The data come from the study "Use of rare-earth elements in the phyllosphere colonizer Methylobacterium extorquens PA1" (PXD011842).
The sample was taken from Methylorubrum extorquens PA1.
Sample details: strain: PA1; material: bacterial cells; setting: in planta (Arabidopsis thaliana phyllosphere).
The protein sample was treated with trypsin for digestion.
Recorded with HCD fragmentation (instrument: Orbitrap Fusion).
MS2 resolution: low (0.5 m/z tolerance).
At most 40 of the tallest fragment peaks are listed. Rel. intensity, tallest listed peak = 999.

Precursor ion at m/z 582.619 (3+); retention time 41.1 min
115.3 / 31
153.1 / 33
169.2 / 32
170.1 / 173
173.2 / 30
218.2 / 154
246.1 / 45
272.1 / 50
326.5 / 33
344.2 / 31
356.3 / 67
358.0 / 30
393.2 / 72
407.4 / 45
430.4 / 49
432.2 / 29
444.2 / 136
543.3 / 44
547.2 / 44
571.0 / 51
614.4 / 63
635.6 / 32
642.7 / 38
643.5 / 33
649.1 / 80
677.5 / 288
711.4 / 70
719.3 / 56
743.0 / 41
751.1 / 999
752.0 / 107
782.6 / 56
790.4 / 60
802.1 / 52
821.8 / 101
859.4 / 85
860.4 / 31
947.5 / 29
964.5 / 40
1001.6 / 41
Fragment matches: 444.2: y4, 543.3: y5, 614.4: y6, 711.4: y7, 356.3: y7^2, 782.6: y8, 677.5: y14^2, 751.1: y15^2, 246.1: b2, 393.2: b3, 964.5: b9, 432.2: b4-H2O, 218.2: a2
Call: NMFGGREGDAPAVTAPR
Chance of being right: 0.99
Explained intensity: 59%
Bond coverage: 7 of 16
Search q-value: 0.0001
Order taken from the database: N1-M2, G4-D9, T14-R17